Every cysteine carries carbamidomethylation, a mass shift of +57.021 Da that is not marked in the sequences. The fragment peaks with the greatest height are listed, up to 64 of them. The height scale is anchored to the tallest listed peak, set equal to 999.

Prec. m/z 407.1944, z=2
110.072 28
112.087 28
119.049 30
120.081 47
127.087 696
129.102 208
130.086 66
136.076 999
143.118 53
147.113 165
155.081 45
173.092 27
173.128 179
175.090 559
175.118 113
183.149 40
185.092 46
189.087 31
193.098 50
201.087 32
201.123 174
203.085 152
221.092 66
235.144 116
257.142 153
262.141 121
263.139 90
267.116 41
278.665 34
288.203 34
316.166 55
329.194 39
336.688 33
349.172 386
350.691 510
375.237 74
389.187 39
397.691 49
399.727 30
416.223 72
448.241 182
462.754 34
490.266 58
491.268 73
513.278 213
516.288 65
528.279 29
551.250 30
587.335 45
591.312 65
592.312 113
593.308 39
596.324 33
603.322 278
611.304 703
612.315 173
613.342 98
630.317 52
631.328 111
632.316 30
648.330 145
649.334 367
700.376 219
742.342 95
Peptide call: AMYVSDK
Assignment confidence: almost certain
PTMs: none
Calculated mass: 812.3738 Da
Mass error: +0.5 ppm
Bond coverage: 6 of 6
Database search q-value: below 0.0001
Protein's organism: Mus musculus
Observed mass: 812.374 Da
Stretches of unproven order: none
Peak identities:
136.076: imm Y
611.304: y5
175.090: a2
349.172: y3
129.102: y1-H2O
448.241: y4
147.113: y1
203.085: b2
262.141: y2
742.342: y6
130.086: y1-NH3

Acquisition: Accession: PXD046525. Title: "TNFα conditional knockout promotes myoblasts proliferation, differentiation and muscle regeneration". Taxon: Mus musculus. Cleavage enzyme: trypsin. Instrument = Orbitrap Exploris 480; fragmentation = HCD.